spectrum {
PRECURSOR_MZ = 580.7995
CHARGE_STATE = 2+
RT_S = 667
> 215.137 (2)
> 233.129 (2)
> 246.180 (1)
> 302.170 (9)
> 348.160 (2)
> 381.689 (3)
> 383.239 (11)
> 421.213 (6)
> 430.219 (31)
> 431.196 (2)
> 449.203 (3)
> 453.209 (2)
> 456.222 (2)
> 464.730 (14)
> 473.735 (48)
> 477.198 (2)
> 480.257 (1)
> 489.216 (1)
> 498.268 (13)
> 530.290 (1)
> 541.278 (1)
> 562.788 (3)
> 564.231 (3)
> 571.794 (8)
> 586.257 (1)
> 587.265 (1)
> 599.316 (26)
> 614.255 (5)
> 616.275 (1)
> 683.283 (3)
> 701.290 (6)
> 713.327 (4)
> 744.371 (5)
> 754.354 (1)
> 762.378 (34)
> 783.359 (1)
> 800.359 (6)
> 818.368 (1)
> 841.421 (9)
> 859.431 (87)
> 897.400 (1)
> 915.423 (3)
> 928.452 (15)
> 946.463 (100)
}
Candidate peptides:
#1 TISPYTN(+0.98)HVK, 99%
PTMs: deamidation on N7 | Elemental formula: C52H81N13O17 | Error: -2.5 ppm | Matched intensity: 92% | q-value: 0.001 | Taxon: Pichia kluyveri | Neutral mass: 1159.584 Da | Order not shown by the fragments: T1-I2, V9-K10
Explained peaks:
y8	946.463
y7	859.431
y8²⁺	473.735
y6	762.378
y7²⁺	430.219
y5	599.316
y8-H2O	928.452
y8-H2O²⁺	464.730
y4	498.268
y3	383.239
y7-H2O	841.421
b3	302.170
parent-H2O²⁺	571.794
y7-H2O²⁺	421.213
PYTN(+0.98)H internal	614.255
y6-H2O	744.371
PYTN(+0.98)HV internal	713.327
b8-H2O²⁺	449.203
y6²⁺	381.689
b8	915.423
TN(+0.98)HV internal	453.209
b2	215.137
PYTN(+0.98) internal	477.198
y4-H2O	480.257
y2	246.180
b8-H2O	897.400

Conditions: Species in the dataset: Pichia kudriavzevii and Pichia kluyveri. The sample: material: cells from culture; treatment: mono-culture. The sample was digested using trypsin. Instrument = timsTOF Pro.